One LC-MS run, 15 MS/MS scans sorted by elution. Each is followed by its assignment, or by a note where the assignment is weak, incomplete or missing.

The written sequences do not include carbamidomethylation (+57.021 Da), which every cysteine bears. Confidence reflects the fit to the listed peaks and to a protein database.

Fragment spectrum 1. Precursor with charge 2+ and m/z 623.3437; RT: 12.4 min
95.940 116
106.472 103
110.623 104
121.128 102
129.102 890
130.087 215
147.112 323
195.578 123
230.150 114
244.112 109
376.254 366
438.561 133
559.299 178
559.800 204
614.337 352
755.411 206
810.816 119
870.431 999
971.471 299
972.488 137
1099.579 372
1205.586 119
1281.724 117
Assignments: 147.112 is y1 +K | 376.254 is y3 +TK | 755.411 is b6 | 870.431 is b7 +D | 971.471 is b8 +T | 1099.579 is b9 +K | 129.102 is y1-H2O | 130.087 is y1-NH3 | 614.337 is parent-H2O²⁺ | 230.150 is TK internal
Candidate: LREQVEDTKK
How sure: 90%
Mods: none; Theoretical neutral mass: 1244.6725 Da; Error: +0.3 ppm; Bonds covered: 4 of 9; Observed mass: 1244.673 Da; Order not shown by the fragments: L1-E6

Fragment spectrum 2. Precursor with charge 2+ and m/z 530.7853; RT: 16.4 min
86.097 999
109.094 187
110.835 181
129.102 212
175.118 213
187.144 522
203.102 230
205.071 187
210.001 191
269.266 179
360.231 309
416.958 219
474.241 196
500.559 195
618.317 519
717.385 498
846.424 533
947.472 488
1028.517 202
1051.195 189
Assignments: 175.118 is y1 +R | 360.231 is y3 +GK | 618.317 is y5 +EE | 717.385 is y6 +V | 846.424 is y7 +E | 947.472 is y8 +T | 474.241 is y8²⁺ | 187.144 is a2 | 86.097 is immonium L/I
Candidate: ITEVEEGKR
How sure: 99%
Mods: none; Theoretical neutral mass: 1059.5560 Da; Error: +0.0 ppm; Bonds covered: 6 of 8; Observed mass: 1059.556 Da; Order not shown by the fragments: G7-K8

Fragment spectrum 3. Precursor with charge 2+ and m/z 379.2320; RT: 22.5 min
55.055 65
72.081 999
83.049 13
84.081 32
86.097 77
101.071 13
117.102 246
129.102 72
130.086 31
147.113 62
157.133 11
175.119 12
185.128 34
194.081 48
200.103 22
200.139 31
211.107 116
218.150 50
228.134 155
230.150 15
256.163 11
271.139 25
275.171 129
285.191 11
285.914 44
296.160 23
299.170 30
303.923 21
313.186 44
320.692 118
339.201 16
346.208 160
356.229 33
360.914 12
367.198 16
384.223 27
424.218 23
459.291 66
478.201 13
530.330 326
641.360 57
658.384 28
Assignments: 147.113 is y1 +K | 218.150 is y2 +A | 275.171 is y3 +G | 346.208 is y4 +A | 459.291 is y5 +L | 230.150 is y5²⁺ | 530.330 is y6 +A | 658.384 is y7 +Q | 228.134 is b2 +VQ | 299.170 is b3 +A | 129.102 is y1-H2O | 130.086 is y1-NH3 | 641.360 is y7-NH3 | 211.107 is b2-NH3 | 200.139 is a2 | 157.133 is AL-CO internal | 185.128 is AL internal | 200.103 is QA internal | 256.163 is ALA internal | 313.186 is QAL internal | 384.223 is QALA internal | 72.081 is immonium V | 84.081 is immonium K-NH3 | 86.097 is immonium L/I | 101.071 is immonium Q
Candidate: VQALAGAK
How sure: 99%
Mods: none; Theoretical neutral mass: 756.4494 Da; Error: +0.1 ppm; Bonds covered: 7 of 7; Observed mass: 756.449 Da; Order not shown by the fragments: none

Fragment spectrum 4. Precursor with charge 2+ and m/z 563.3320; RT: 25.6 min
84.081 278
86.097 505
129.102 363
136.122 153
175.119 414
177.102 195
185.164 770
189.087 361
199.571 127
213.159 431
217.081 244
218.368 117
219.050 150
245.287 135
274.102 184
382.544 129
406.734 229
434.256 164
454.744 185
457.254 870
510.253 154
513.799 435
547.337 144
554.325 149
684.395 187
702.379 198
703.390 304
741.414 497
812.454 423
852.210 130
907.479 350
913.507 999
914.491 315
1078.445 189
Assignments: 175.119 is y1 +R | 434.256 is y3 +MK | 547.337 is y4 +I | 684.395 is y5 +H | 741.414 is y6 +G | 812.454 is y7 +A | 406.734 is y7²⁺ | 913.507 is y8 +T | 457.254 is y8²⁺ | 513.799 is y9²⁺ +L | 213.159 is b2 +VL | 185.164 is a2 | 554.325 is parent-H2O²⁺ | 84.081 is immonium K-NH3 | 86.097 is immonium L/I
Candidate: VLTAGHIMKR
How sure: 99%
Mods: none; Theoretical neutral mass: 1124.6488 Da; Error: +0.5 ppm; Bonds covered: 8 of 9; Observed mass: 1124.649 Da; Order not shown by the fragments: M8-K9

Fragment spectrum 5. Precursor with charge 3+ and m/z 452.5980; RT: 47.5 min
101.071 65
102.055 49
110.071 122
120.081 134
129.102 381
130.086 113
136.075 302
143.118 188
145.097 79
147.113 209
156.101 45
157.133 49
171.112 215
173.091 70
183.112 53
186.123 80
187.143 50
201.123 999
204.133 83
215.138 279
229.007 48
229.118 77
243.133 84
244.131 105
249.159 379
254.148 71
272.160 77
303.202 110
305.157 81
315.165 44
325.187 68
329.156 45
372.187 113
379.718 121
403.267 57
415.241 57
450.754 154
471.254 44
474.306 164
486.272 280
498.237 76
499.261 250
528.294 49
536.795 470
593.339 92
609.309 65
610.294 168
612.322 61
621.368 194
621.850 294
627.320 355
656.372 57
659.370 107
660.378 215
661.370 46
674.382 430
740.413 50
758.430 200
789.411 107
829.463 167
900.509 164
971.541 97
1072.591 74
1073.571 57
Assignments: 147.113 is y1 +K | 403.267 is y4 +AGK | 474.306 is y5 +A | 621.368 is y6 +F | 758.430 is y7 +H | 379.718 is y7²⁺ | 829.463 is y8 +A | 415.241 is y8²⁺ | 900.509 is y9 +A | 450.754 is y9²⁺ | 971.541 is y10 +A | 486.272 is y10²⁺ | 1072.591 is y11 +T | 536.795 is y11²⁺ | 593.339 is y12²⁺ +I | 621.850 is y13²⁺ +G | 171.112 is b2 +LG | 129.102 is y1-H2O | 130.086 is y1-NH3 | 528.294 is y11-NH3²⁺ | 143.118 is a2 | 244.131 is TAA internal | 254.148 is GIT-H2O internal | 272.160 is GIT internal | 315.165 is TAAA internal | 110.071 is immonium H | 120.081 is immonium F
Candidate: LGITAAAHFAAGKK
How sure: 98%
Mods: none; Theoretical neutral mass: 1354.7721 Da; Error: +0.0 ppm; Bonds covered: 11 of 13; Observed mass: 1354.772 Da; Order not shown by the fragments: A11-K13

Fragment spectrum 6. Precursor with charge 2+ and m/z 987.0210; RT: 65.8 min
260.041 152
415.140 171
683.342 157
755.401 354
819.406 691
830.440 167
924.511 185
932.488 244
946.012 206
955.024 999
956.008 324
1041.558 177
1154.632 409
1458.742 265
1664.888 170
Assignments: 819.406 is y8 | 932.488 is y9 +L | 1458.742 is y14 | 1041.558 is b10 | 1154.632 is b11 +L | 755.401 is y8-CH4SO | 955.024 is parent-CH4SO²⁺
Candidate: ISISNPSDKVLPGM[Oxidation]NASVK
How sure: 60%
Observed mass: 1972.027 Da

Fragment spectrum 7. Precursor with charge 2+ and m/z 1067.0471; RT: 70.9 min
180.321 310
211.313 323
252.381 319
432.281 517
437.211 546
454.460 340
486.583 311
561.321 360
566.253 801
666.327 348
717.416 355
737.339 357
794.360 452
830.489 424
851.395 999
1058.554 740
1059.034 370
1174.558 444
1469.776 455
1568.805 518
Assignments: 432.281 is y4 | 561.321 is y5 +E | 717.416 is y7 +GV | 830.489 is y8 +I | 437.211 is b4 | 566.253 is b5 +E | 794.360 is b7 +VE | 851.395 is b8 +G | 1174.558 is b11 +SHV | 737.339 is b14²⁺ +EIG
Candidate: AIDHEVEGSHVEIGVELATK
How sure: 99%
Mods: none; Theoretical neutral mass: 2132.0750 Da; Error: +2.2 ppm; Bonds covered: 10 of 19; Observed mass: 2132.080 Da; Order not shown by the fragments: A1-H4, V6-E7, S9-V11, L17-K20

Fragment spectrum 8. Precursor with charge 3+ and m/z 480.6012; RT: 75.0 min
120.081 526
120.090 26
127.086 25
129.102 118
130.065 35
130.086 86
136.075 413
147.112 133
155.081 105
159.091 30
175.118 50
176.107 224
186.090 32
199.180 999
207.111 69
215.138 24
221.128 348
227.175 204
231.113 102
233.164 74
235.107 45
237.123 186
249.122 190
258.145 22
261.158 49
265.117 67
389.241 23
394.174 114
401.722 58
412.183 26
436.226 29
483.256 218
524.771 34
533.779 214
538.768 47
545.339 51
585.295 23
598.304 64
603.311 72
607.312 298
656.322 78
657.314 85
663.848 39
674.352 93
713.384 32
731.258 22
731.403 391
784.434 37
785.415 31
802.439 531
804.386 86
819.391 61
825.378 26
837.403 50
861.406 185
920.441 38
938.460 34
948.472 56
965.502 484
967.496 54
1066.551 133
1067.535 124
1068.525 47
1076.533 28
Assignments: 147.112 is y1 +K | 389.241 is y3 +LE | 545.339 is y4 +R | 731.403 is y6 +GE | 802.439 is y7 +A | 401.722 is y7²⁺ | 965.502 is y8 +Y | 483.256 is y8²⁺ | 1066.551 is y9 +T | 533.779 is y9²⁺ | 607.312 is y10²⁺ +F | 227.175 is b2 +LI | 129.102 is y1-H2O | 130.086 is y1-NH3 | 258.145 is y2-H2O | 784.434 is y7-H2O | 785.415 is y7-NH3 | 948.472 is y8-NH3 | 524.771 is y9-H2O²⁺ | 598.304 is y10-H2O²⁺ | 199.180 is a2 | 207.111 is YA-CO internal | 221.128 is FT-CO internal | 231.113 is FT-H2O internal | 233.164 is IF-CO internal | 235.107 is YA internal | 237.123 is TY-CO internal | 249.122 is FT internal | 261.158 is IF internal | 265.117 is TY internal | 394.174 is FTY-H2O internal | 412.183 is FTY internal | 120.081 is immonium F | 136.075 is immonium Y
Candidate: LIFTYAGERLEK
How sure: 99%
Mods: none; Theoretical neutral mass: 1438.7820 Da; Error: -0.2 ppm; Bonds covered: 8 of 11; Observed mass: 1438.782 Da; Order not shown by the fragments: G7-E8, L10-E11

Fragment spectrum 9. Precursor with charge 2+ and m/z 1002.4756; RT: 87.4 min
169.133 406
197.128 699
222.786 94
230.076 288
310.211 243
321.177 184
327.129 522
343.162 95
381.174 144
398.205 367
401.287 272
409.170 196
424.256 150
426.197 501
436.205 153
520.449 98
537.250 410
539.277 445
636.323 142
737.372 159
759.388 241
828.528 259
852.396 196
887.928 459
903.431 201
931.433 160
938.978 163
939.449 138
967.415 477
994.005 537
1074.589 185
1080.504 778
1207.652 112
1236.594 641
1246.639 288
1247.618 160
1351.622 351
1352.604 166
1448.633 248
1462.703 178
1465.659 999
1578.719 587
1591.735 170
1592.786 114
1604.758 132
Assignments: 321.177 is y3 +SSK | 436.205 is y4 +D | 537.250 is y5 +T | 636.323 is y6 +V | 737.372 is y7 +T | 852.396 is y8 +D | 967.415 is y9 +D | 1080.504 is y10 +I | 1236.594 is y12 +GV | 1351.622 is y13 +D | 1465.659 is y14 +N | 887.928 is y17²⁺ +PVI | 230.076 is b2 +ND | 327.129 is b3 +P | 426.197 is b4 +V | 539.277 is b5 +I | 1448.633 is y14-NH3 | 409.170 is b4-NH3 | 398.205 is a4 | 169.133 is PV-CO internal | 197.128 is PV internal | 310.211 is PVI internal | 343.162 is IND internal | 424.256 is PVIN internal
Candidate: NDPVINDGVIDDTVTDSSK
How sure: 99%
Mods: none; Theoretical neutral mass: 2002.9331 Da; Error: +1.8 ppm; Bonds covered: 14 of 18; Observed mass: 2002.937 Da; Order not shown by the fragments: N1-D2, G8-V9, S17-K19
Probably co-isolated: KALTETDGDMDKAIDLLR (2+), giving 401.287 is y3 | 759.388 is b7 | 828.528 is y7 | 931.433 is b9 | 1074.589 is y9 | 1246.639 is y11

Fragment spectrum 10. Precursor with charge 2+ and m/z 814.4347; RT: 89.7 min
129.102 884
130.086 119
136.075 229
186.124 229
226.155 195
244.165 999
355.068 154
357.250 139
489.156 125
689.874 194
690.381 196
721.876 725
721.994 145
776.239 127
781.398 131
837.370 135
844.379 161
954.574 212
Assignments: 244.165 is y2 +PK | 357.250 is y3 +L | 954.574 is y8 | 721.876 is y12²⁺ | 186.124 is b2 +GK | 129.102 is y1-H2O | 130.086 is y1-NH3 | 226.155 is y2-H2O | 689.874 is y12-CH4SO²⁺ | 690.381 is y12-CH4SO²⁺ iso1
Candidate: GKPDEM[Oxidation]IELLELPK
How sure: 90%
Mods: oxidation on M6; Theoretical neutral mass: 1626.8539 Da; Error: +0.6 ppm; Bonds covered: 4 of 13; Observed mass: 1626.855 Da; Order not shown by the fragments: G1-K2, P3-M6, I7-E11, P13-K14

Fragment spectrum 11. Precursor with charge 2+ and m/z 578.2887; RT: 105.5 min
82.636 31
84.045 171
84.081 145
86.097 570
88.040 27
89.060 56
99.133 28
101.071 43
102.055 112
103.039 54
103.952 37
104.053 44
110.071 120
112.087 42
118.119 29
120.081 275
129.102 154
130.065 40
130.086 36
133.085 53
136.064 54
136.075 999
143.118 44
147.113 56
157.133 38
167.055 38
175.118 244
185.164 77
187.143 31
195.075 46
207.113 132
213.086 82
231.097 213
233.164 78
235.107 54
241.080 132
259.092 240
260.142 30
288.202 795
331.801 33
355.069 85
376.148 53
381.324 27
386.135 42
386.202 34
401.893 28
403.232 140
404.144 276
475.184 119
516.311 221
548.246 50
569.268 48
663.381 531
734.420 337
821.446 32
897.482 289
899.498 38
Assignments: 175.118 is y1 +R | 288.202 is y2 +L | 403.232 is y3 +D | 516.311 is y4 +L | 663.381 is y5 +F | 734.420 is y6 +A | 897.482 is y7 +Y | 259.092 is b2 +EE | 386.202 is y3-NH3 | 241.080 is b2-H2O | 404.144 is b3-H2O | 475.184 is b4-H2O | 102.055 is a1 | 231.097 is a2 | 207.113 is YA-CO internal | 235.107 is YA internal | 84.045 is immonium E-H2O | 86.097 is immonium L/I | 88.040 is immonium D | 112.087 is immonium R-NH3 | 120.081 is immonium F | 136.075 is immonium Y
Candidate: EEYAFLDLR
How sure: 99%
Mods: none; Theoretical neutral mass: 1154.5608 Da; Error: +1.8 ppm; Bonds covered: 7 of 8; Observed mass: 1154.563 Da; Order not shown by the fragments: none

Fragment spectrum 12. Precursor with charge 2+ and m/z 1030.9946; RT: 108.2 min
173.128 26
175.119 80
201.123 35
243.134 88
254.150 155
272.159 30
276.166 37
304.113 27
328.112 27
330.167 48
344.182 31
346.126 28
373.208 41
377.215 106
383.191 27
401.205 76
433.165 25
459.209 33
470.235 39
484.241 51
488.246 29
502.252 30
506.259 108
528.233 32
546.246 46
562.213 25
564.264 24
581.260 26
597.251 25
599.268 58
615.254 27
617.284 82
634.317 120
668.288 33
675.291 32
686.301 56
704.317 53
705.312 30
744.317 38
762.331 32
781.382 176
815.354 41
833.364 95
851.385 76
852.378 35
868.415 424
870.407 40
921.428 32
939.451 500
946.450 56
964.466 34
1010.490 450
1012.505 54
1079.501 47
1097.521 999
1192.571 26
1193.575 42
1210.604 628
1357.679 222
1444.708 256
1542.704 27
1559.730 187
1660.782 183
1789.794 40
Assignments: 175.119 is y1 +R | 276.166 is y2 +T | 377.215 is y3 +T | 506.259 is y4 +E | 634.317 is y5 +Q | 781.382 is y6 +F | 868.415 is y7 +S | 939.451 is y8 +A | 1010.490 is y9 +A | 1097.521 is y10 +S | 1210.604 is y11 +L | 1357.679 is y12 +F | 1444.708 is y13 +S | 1559.730 is y14 +D | 1660.782 is y15 +T | 272.159 is b3 +ASL | 401.205 is b4 +E | 502.252 is b5 +T | 617.284 is b6 +D | 704.317 is b7 +S | 851.385 is b8 +F | 964.466 is b9 +L | 1193.575 is b12 +SAA | 488.246 is y4-H2O | 921.428 is y8-H2O | 1079.501 is y10-H2O | 1542.704 is y14-NH3 | 254.150 is b3-H2O | 383.191 is b4-H2O | 484.241 is b5-H2O | 599.268 is b6-H2O | 686.301 is b7-H2O | 833.364 is b8-H2O | 946.450 is b9-H2O | 373.208 is a4 | 173.128 is SL-CO internal | 201.123 is SL internal | 243.134 is LE internal | 304.113 is TDS internal | 328.112 is ETD-H2O internal | 330.167 is SLE internal | 344.182 is LET internal | 346.126 is ETD internal | 459.209 is LETD internal
Candidate: ASLETDSFLSAASFQETTR
How sure: 99%
Mods: none; Theoretical neutral mass: 2059.9698 Da; Error: +2.3 ppm; Bonds covered: 16 of 18; Observed mass: 2059.975 Da; Order not shown by the fragments: A1-L3

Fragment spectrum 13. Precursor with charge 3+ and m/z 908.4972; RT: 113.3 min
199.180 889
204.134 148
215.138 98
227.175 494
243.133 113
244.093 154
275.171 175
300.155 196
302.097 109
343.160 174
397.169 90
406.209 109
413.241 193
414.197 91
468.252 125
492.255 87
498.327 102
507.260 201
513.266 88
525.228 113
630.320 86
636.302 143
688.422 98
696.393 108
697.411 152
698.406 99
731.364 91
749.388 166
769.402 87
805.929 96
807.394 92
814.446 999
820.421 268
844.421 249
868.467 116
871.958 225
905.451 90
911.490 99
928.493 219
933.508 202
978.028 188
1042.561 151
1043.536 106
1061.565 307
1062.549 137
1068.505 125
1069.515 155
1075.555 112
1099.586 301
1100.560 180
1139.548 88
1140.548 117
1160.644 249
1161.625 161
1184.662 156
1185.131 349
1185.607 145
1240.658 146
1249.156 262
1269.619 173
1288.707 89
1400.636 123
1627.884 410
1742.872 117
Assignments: 204.134 is y2 +GK | 275.171 is y3 +A | 406.209 is y4 +M | 507.260 is y5 +T | 636.302 is y6 +E | 749.388 is y7 +L | 820.421 is y8 +A | 933.508 is y9 +I | 1061.565 is y10 +Q | 1160.644 is y11 +V | 1288.707 is y12 +K | 1627.884 is y15 +PNQ | 814.446 is y15²⁺ | 871.958 is y16²⁺ +D | 928.493 is y17²⁺ +I | 978.028 is y18²⁺ +V | 1042.561 is y19²⁺ +E | 1099.586 is y20²⁺ +N | 1249.156 is y23²⁺ +EGL | 227.175 is b2 +II | 413.241 is b4 +EG | 769.402 is b7 +LNE | 868.467 is b8 +V | 731.364 is y7-H2O | 1043.536 is y10-H2O | 805.929 is y15-NH3²⁺ | 1240.658 is y23-NH3²⁺ | 199.180 is a2 | 215.138 is IE-CO internal | 243.133 is IE internal | 244.093 is NE internal | 300.155 is IEG internal | 343.160 is NEV internal | 414.197 is EGLN internal
Candidate: IIEGLNEVIDPNQKVQIALETMAGK
How sure: 99%
Mods: none; Theoretical neutral mass: 2722.4575 Da; Error: +4.5 ppm; Bonds covered: 19 of 24; Observed mass: 2722.470 Da; Order not shown by the fragments: E3-G4, P11-Q13, G24-K25

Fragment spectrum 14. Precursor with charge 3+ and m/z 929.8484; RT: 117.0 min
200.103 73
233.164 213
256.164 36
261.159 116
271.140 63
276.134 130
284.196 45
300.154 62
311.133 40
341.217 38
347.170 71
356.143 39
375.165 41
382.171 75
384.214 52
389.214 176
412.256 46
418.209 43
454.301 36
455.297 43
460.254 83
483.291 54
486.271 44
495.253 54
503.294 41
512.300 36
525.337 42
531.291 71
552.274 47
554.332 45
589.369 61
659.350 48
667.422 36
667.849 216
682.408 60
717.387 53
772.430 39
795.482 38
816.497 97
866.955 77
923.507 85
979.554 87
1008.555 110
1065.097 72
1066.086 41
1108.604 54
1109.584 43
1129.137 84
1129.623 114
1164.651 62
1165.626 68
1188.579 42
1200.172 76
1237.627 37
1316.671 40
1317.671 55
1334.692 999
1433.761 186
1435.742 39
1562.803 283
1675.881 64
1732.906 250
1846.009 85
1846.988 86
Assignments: 589.369 is y5 | 816.497 is y8 +GGL | 979.554 is y9 +Y | 1108.604 is y10 +E | 1237.627 is y11 +E | 1334.692 is y12 +P | 667.849 is y12²⁺ | 1433.761 is y13 +V | 717.387 is y13²⁺ | 1562.803 is y14 +E | 1675.881 is y15 +I | 1732.906 is y16 +G | 866.955 is y16²⁺ | 1846.009 is y17 +L | 923.507 is y17²⁺ | 1008.555 is y19²⁺ +GL | 1065.097 is y20²⁺ +L | 1129.137 is y22²⁺ +GA | 1164.651 is y23²⁺ +A | 1200.172 is y24²⁺ +A | 261.159 is b2 +LF | 389.214 is b3 +Q | 460.254 is b4 +A | 531.291 is b5 +A | 659.350 is b7 +GA | 772.430 is b8 +L | 1316.671 is y12-H2O | 1317.671 is y12-NH3 | 233.164 is a2 | 503.294 is a5 | 200.103 is QA internal | 271.140 is QAA internal | 276.134 is FQ internal | 284.196 is LGL internal | 300.154 is GIE internal | 341.217 is GLLG internal | 347.170 is FQA internal | 356.143 is PEE internal | 418.209 is FQAA internal
Candidate: LFQAAGALGLLGIEVPEEYGGLSLNKK
How sure: 99%
Mods: none; Theoretical neutral mass: 2786.5218 Da; Error: +0.6 ppm; Bonds covered: 17 of 26; Observed mass: 2786.523 Da; Order not shown by the fragments: L1-F2, G6-A7, G9-L10, G20-L22, S23-K27

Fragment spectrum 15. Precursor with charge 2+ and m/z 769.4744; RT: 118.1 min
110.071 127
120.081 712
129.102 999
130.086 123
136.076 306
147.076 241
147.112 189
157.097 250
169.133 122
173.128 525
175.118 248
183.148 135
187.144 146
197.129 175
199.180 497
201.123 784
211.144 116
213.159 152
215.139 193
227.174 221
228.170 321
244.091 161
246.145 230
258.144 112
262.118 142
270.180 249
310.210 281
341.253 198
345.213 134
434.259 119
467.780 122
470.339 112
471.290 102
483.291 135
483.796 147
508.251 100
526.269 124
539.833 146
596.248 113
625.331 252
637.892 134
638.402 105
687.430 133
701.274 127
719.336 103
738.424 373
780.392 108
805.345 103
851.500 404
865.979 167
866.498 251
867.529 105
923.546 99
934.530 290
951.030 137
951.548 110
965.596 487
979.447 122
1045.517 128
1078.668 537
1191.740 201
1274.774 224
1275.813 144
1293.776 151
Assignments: 147.076 is y2 +GA | 246.145 is y3 +V | 228.170 is b2 +VK | 341.253 is b3 +L | 965.596 is b9 | 483.291 is b9²⁺ | 1078.668 is b10 +L | 539.833 is b10²⁺ | 1191.740 is b11 +I | 211.144 is b2-NH3 | 1274.774 is b12-H2O | 637.892 is b12-H2O²⁺ | 638.402 is b12-NH3²⁺ | 687.430 is b13-H2O²⁺ | 258.144 is TVG internal | 526.269 is PPMSI internal | 625.331 is PPMSIV internal | 483.796 is b9²⁺ iso1
Candidate: VKLPPMSIVLITVGA
How sure: 99%
Mods: none; Theoretical neutral mass: 1536.9313 Da; Error: +1.9 ppm; Bonds covered: 7 of 14; Observed mass: 1536.934 Da; Order not shown by the fragments: V1-K2, P4-V9, G14-A15

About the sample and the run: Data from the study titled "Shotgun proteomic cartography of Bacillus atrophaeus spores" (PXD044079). Sample organism: Bacillus atrophaeus ATCC 9372. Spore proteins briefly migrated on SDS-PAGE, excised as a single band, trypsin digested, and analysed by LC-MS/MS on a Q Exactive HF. Experimental condition: strain: ATCC 9372; material: spores; extract: SDS-PAGE single band, trypsin digest. Peptides were generated by digestion with trypsin. Recorded on Q Exactive HF.